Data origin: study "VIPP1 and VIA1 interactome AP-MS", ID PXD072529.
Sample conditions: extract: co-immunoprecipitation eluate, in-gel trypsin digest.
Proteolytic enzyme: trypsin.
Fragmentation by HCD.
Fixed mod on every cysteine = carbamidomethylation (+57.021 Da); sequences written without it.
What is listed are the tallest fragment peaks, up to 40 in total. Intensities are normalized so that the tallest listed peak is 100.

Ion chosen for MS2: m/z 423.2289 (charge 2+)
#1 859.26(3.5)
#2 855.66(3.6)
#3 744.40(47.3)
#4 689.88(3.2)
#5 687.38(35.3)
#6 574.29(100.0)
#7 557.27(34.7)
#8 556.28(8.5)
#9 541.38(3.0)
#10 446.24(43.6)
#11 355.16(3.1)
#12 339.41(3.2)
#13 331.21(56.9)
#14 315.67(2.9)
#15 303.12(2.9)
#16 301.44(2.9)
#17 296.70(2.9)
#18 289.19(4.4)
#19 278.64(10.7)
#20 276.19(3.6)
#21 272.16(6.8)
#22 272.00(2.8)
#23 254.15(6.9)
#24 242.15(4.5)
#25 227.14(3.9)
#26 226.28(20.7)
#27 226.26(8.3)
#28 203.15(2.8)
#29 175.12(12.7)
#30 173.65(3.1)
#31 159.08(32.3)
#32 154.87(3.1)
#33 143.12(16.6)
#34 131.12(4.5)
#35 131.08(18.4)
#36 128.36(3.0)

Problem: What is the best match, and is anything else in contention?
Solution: TGLQDGVR (very high, 99%)

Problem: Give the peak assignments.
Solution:
  131.08 a2
  159.08 b2
  175.12 y1
  242.15 int(LQ)
  254.15 b3-H2O
  272.16 b3
  278.64 y5-H2O++
  331.21 y3
  446.24 y4
  556.28 y5-H2O
  557.27 y5-NH3
  574.29 y5
  687.38 y6
  744.40 y7

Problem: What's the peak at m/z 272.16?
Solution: m/z 272.16 is identified as b3, representing the first 3 residues (TGL), charge 1+.

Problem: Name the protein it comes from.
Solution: CoA carboxyltransferase N-terminal domain-containing protein (CHLRE_12g484000v5, A0A2K3D1L8, Chlamydomonas reinhardtii), residues 147 to 154.

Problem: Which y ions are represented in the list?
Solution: y1, y3, y4, y5, y6 and y7.